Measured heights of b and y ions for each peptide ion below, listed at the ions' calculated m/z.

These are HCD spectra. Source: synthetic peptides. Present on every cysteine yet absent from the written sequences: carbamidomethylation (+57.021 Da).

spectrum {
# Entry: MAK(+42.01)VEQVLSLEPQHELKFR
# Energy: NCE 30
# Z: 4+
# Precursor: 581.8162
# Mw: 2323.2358
175.119|30 (y1)
203.085|10 (b2)
301.154|40 (b5²⁺)
322.187|20 (y2)
365.184|90 (b6²⁺)
373.190|190 (b3)
414.718|60 (b7²⁺)
415.238|40 (y6²⁺)
450.282|20 (y3)
461.917|20 (y11³⁺)
471.260|20 (b8²⁺)
472.259|150 (b4)
479.267|10 (y7²⁺)
499.612|40 (y12³⁺)
514.776|10 (b9²⁺)
527.793|660 (y8²⁺)
563.366|30 (y4)
571.318|10 (b10²⁺)
592.315|120 (y9²⁺)
601.301|130 (b5)
618.335|50 (y15³⁺)
648.857|180 (y10²⁺)
684.366|20 (b12²⁺)
692.373|1000 (y11²⁺)
729.360|300 (b6)
748.915|570 (y12²⁺)
798.449|70 (y13²⁺)
828.428|210 (b7)
862.478|10 (y14²⁺)
926.999|20 (y15²⁺)
957.526|20 (y7)
976.534|10 (y16²⁺)
1054.579|160 (y8)
1183.622|20 (y9)
}

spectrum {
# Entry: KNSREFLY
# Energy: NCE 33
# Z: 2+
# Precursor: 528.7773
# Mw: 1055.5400
182.081|680 (y1)
243.145|30 (b2)
295.165|110 (y2)
381.698|150 (b6²⁺)
438.240|440 (b7²⁺)
486.278|40 (b4)
571.276|40 (y4)
615.321|70 (b5)
727.377|30 (y5)
762.389|280 (b6)
814.409|280 (y6)
875.473|270 (b7)
928.452|1000 (y7)
}

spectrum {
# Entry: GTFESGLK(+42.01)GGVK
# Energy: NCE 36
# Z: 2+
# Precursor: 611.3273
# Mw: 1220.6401
147.113|110 (y1)
159.076|90 (b2)
246.181|40 (y2)
303.203|110 (y3)
306.145|30 (b3)
350.721|20 (y7²⁺)
360.224|540 (y4)
394.237|20 (y8²⁺)
435.187|20 (b4)
530.330|400 (y5)
643.414|110 (y6)
700.435|460 (y7)
787.467|1000 (y8)
916.510|400 (y9)
1063.578|120 (y10)
}

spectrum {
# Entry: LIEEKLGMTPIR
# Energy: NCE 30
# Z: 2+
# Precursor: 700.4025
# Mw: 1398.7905
175.119|164 (y1)
227.175|345 (b2)
288.203|127 (y2)
356.218|164 (b3)
385.256|146 (y3)
458.276|127 (y8²⁺)
485.261|127 (b4)
486.303|146 (y4)
522.797|146 (y9²⁺)
587.318|309 (y10²⁺)
613.356|109 (b5)
617.344|109 (y5)
643.860|218 (y11²⁺)
674.365|1000 (y6)
726.440|236 (b6)
783.461|55 (b7)
787.449|927 (y7)
915.544|309 (y8)
1015.549|36 (b9)
1044.587|255 (y9)
1173.630|455 (y10)
}

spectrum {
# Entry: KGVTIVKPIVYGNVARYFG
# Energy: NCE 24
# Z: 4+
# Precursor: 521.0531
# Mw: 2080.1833
186.124|30 (b2)
223.108|60 (y2)
285.192|20 (b3)
307.158|20 (y5²⁺)
356.692|80 (y6²⁺)
386.171|10 (y3)
386.240|30 (b4)
413.714|30 (y7²⁺)
419.264|40 (b12³⁺)
442.225|10 (y8²⁺)
468.816|110 (b9²⁺)
490.301|40 (b14³⁺)
499.324|60 (b5)
518.350|480 (b10²⁺)
523.756|20 (y9²⁺)
542.272|220 (y4)
566.014|130 (b16³⁺)
598.392|180 (b6)
599.882|180 (b11²⁺)
613.309|1000 (y5)
620.368|320 (b17³⁺)
628.392|240 (b12²⁺)
669.391|90 (b18³⁺)
685.414|620 (b13²⁺)
712.378|140 (y6)
734.948|60 (b14²⁺)
826.421|50 (y7)
883.442|50 (y8)
930.049|10 (b17²⁺)
}

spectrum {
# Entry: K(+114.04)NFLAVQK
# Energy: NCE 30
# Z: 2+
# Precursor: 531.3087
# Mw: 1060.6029
147.113|490 (y1)
275.171|570 (y2)
344.692|20 (b5²⁺)
357.188|200 (b2)
374.240|410 (y3)
445.277|630 (y4)
504.257|160 (b3)
558.361|430 (y5)
617.341|170 (b4)
688.378|360 (b5)
705.429|1000 (y6)
787.446|350 (b6)
819.472|610 (y7)
915.505|140 (b7)
}

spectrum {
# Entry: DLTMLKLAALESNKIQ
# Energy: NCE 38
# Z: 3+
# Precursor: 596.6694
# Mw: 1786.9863
147.076|1000 (y1)
229.118|760 (b2)
260.160|320 (y2)
330.166|840 (b3)
388.255|440 (y3)
461.206|240 (b4)
502.298|240 (y4)
574.291|280 (b5)
589.330|680 (y5)
702.385|40 (b6)
718.373|400 (y6)
815.470|240 (b7)
831.457|120 (y7)
886.507|200 (b8)
902.494|120 (y8)
957.544|240 (b9)
973.531|160 (y9)
1086.615|80 (y10)
}

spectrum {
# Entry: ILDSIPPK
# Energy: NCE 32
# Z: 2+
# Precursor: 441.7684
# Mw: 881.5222
147.113|30 (y1)
227.175|70 (b2)
244.166|130 (y2)
341.218|1000 (y3)
429.234|10 (b4)
454.302|20 (y4)
541.334|40 (y5)
656.361|280 (y6)
769.445|140 (y7)
}

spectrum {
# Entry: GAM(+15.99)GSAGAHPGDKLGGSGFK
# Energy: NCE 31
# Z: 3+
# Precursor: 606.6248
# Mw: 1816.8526
129.066|50 (b2)
147.113|30 (y1)
276.101|100 (b3)
333.123|30 (b4)
351.203|10 (y3)
420.155|20 (b5)
427.185|20 (b10²⁺)
495.256|20 (y5)
531.783|270 (y11²⁺)
552.278|70 (y6)
600.312|70 (y12²⁺)
635.831|20 (y13²⁺)
664.341|220 (y14²⁺)
665.362|40 (y7)
699.860|310 (y15²⁺)
743.376|240 (y16²⁺)
756.309|20 (b9)
771.887|1000 (y17²⁺)
793.457|50 (y8)
845.404|160 (y18²⁺)
908.484|20 (y9)
965.505|30 (y10)
1062.558|270 (y11)
1199.617|10 (y12)
}

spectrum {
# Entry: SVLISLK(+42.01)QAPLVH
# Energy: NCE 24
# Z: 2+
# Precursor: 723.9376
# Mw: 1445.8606
156.077|110 (y1)
187.108|160 (b2)
255.145|20 (y2)
300.192|700 (b3)
368.229|20 (y3)
413.276|170 (b4)
417.745|20 (y7²⁺)
465.282|560 (y4)
474.287|60 (y8²⁺)
500.308|80 (b5)
517.803|130 (y9²⁺)
536.319|290 (y5)
574.345|230 (y10²⁺)
613.392|70 (b6)
630.887|210 (y11²⁺)
664.378|220 (y6)
783.497|80 (b7)
834.483|400 (y7)
911.556|50 (b8)
947.567|210 (y8)
982.593|160 (b9)
1034.599|1000 (y9)
1147.683|210 (y10)
1260.767|70 (y11)
}

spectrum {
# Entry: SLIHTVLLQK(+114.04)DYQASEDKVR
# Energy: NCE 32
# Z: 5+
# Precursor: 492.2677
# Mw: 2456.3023
175.119|350 (y1)
201.123|560 (b2)
201.645|70 (y3²⁺)
245.133|50 (y6³⁺)
259.158|130 (y4²⁺)
274.187|210 (y2)
314.207|110 (b3)
323.680|50 (y5²⁺)
326.195|50 (b6²⁺)
367.196|280 (y6²⁺)
402.282|370 (y3)
402.714|400 (y7²⁺)
451.266|520 (b4)
466.743|170 (y8²⁺)
484.907|100 (y11³⁺)
517.309|540 (y4)
527.594|80 (y12³⁺)
548.275|350 (y9²⁺)
552.314|260 (b5)
565.288|100 (y13³⁺)
605.789|490 (y10²⁺)
646.352|460 (y5)
651.382|370 (b6)
715.375|130 (y17³⁺)
726.857|580 (y11²⁺)
733.384|1000 (y6)
764.466|350 (b7)
790.887|210 (y12²⁺)
804.421|930 (y7)
847.429|230 (y13²⁺)
903.971|160 (y14²⁺)
932.480|190 (y8)
1005.609|50 (b9)
1095.543|170 (y9)
1210.570|100 (y10)
}

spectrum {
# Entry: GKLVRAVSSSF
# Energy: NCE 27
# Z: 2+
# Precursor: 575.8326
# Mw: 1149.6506
166.086|580 (y1)
186.124|470 (b2)
253.118|630 (y2)
299.208|150 (b3)
340.150|100 (y3)
362.745|40 (b7²⁺)
398.276|70 (b4)
406.261|90 (b8²⁺)
427.182|150 (y4)
449.777|200 (b9²⁺)
493.293|570 (b10²⁺)
526.251|20 (y5)
547.322|40 (y10²⁺)
554.377|90 (b5)
597.288|20 (y6)
625.414|80 (b6)
724.483|650 (b7)
753.389|200 (y7)
811.515|260 (b8)
852.457|460 (y8)
898.547|420 (b9)
965.541|1000 (y9)
985.579|490 (b10)
}

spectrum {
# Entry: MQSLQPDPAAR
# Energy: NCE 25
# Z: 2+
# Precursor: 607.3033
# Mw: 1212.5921
175.119|30 (y1)
260.106|400 (b2)
347.138|180 (b3)
377.696|30 (y7²⁺)
414.246|410 (y4)
460.222|100 (b4)
541.783|60 (y10²⁺)
588.281|180 (b5)
626.326|1000 (y6)
754.384|310 (y7)
867.468|140 (y8)
954.500|590 (y9)
}